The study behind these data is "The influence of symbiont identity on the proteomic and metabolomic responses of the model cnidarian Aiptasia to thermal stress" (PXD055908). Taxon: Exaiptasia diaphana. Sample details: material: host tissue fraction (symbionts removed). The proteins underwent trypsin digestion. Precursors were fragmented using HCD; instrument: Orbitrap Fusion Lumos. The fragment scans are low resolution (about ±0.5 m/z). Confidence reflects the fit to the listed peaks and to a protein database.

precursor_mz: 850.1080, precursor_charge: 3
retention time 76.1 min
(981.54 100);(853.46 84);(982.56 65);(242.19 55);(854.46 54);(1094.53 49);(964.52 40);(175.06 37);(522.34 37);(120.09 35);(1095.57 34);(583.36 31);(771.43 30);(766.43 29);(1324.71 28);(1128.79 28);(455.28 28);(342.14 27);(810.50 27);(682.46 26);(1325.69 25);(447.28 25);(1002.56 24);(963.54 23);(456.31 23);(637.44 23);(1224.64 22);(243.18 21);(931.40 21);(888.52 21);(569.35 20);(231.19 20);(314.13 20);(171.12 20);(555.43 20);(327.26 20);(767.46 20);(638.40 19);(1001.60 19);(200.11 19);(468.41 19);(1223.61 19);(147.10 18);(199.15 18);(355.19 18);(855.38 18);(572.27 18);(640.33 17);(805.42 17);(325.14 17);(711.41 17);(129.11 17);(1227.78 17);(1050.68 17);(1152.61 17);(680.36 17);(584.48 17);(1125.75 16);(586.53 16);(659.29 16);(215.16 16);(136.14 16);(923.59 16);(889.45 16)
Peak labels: 175.06 [y1], 522.34 [y4], 637.44 [y5], 766.43 [y6], 853.46 [y7], 981.54 [y8], 1094.53 [y9], 1223.61 [y10], 1324.71 [y11], 171.12 [b2], 242.19 [b3], 355.19 [b4], 468.41 [b5], 583.36 [b6], 682.46 [b7], 810.50 [b9], 923.59 [b10], 1125.75 [b12], 1224.64 [b13], 963.54 [y8-18], 327.26 [a4], 555.43 [a6], 120.09 [immonium F], 854.46 [y7 iso1], 982.56 [y8 iso1], 1095.57 [y9 iso1]
Putative IDs:
  VAALLDVGALSDVTEIQSEDTFVR [very strong, 99%]
PTMs: none | Formula: C111H182N28O40 | Precursor error: -1.8 ppm | Backbone bonds with an ion: 18 of 23 | Protein: Electron transfer flavoprotein subunit alpha (A0A913Y7G2)